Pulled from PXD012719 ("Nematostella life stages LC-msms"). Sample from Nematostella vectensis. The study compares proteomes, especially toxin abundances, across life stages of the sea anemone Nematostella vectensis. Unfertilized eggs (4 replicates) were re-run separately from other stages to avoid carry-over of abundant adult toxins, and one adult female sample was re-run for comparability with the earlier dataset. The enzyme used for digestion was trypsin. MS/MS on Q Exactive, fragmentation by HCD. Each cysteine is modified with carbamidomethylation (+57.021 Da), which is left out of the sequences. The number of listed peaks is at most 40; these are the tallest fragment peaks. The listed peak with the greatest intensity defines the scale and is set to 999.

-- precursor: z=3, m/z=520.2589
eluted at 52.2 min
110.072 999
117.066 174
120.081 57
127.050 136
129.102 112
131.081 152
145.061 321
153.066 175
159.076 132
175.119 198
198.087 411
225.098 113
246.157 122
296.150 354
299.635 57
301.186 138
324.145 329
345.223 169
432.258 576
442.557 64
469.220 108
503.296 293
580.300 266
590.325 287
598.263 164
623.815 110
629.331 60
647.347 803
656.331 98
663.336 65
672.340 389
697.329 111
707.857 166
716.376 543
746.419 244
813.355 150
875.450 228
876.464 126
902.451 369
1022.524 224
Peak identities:
175.119,y1 +R
246.157,y2 +A
345.223,y3 +V
432.258,y4 +S
503.296,y5 +A
590.325,y6 +S
647.347,y7 +G
746.419,y8 +V
875.450,y9 +E
1022.524,y10 +F
580.300,y11 2+ +H
623.815,y12 2+ +S
672.340,y13 2+ +P
707.857,y14 2+ +A
145.061,b2 +GS
813.355,b8
629.331,y7-H2O
663.336,y13-H2O 2+
127.050,b2-H2O
198.087,b3-H2O
117.066,a2
131.081,internal SA-CO
159.076,internal SA
225.098,internal SH
469.220,internal PSHF
598.263,internal PSHFE
697.329,internal PSHFEV
110.072,H immonium
120.081,F immonium
ID: GSAPSHFEVGSASVAR, almost certain, 99%
Chemical formula: C66H103N21O23; Error: +0.8 ppm; Backbone bonds with an ion: 14 of 15; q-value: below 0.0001; Source protein: 40S ribosomal protein S19 (NEMVEDRAFT_v1g172396, A7SN77); Position in protein: 87-102; Species: Nematostella vectensis; Residues the ladder does not order: G1-S2